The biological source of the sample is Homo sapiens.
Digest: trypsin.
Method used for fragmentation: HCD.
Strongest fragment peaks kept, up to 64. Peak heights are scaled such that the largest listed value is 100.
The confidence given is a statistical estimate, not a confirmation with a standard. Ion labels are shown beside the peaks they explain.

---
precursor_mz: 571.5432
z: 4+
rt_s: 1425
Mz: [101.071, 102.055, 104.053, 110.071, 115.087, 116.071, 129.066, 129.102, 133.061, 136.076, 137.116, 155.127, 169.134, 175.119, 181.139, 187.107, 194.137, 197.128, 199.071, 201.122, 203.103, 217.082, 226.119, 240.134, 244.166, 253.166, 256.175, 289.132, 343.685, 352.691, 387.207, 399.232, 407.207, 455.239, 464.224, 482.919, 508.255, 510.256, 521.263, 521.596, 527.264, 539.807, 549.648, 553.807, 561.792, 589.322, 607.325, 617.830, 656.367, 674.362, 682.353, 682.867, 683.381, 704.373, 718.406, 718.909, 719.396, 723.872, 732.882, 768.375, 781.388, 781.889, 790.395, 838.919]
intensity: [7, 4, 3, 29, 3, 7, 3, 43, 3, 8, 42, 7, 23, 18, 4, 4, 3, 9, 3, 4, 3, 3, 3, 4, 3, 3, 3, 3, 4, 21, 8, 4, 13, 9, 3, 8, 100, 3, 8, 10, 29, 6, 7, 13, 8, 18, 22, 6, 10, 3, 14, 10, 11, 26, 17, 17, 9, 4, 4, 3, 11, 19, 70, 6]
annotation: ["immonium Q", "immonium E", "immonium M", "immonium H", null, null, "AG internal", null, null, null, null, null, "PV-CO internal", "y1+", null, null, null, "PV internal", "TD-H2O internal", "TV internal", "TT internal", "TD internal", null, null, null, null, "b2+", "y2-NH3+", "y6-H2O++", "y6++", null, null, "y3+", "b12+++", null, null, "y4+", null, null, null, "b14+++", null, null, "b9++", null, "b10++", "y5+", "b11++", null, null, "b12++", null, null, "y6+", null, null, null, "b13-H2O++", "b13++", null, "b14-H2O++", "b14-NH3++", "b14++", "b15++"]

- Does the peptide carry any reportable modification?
  No, none to report.

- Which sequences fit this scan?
  1. VREKTVQQHAGETDPVTTMR (confidence 99%)

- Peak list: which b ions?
  b2, b9, b10, b11, b12, b13, b14 and b15.

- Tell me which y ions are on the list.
  y1, y3, y4, y5 and y6.